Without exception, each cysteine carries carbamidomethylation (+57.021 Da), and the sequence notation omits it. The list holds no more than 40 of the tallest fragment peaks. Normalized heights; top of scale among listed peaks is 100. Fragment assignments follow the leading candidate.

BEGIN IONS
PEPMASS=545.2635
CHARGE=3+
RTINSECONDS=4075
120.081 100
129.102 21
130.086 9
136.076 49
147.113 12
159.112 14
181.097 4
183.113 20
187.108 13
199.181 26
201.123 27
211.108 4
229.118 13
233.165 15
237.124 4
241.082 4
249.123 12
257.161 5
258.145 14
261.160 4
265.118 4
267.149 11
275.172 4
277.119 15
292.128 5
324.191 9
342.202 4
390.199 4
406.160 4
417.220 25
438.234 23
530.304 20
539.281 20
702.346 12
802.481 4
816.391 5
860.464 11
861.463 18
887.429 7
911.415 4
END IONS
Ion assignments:
  147.11 y1
  275.17 y2
  438.23 y3
  539.28 y4
  702.35 y5
  816.39 y6
  887.43 y7
  229.12 b2
  342.20 b3
  129.10 y1-18
  130.09 y1-17
  257.16 y2-18
  258.15 y2-17
  211.11 b2-18
  324.19 b3-18
  201.12 a2
  233.17 internal LF-28
  237.12 internal YT-28
  249.12 internal FE-28
  261.16 internal LF
  265.12 internal YT
  277.12 internal FE
  292.13 internal YQ
  390.20 internal LFE
  406.16 internal FEE
  120.08 imm. F
  136.08 imm. Y
Sequence: EVLFEEANYTYQK (99%)
Modifications: none | Formula: C75H108N16O25 | Theoretical neutral mass: 1632.7672 Da | Mass error: +0.9 ppm | Explained intensity: 70% | Bonds covered: 9 of 12 | Source protein: DNA gyrase subunit B (gyrB, P55992) | Observed mass: 1632.769 Da | Residues whose order the peaks leave open: E1-V2, F4-E6

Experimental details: Sample details: organism: Helicobacter pylori. The protease here was trypsin.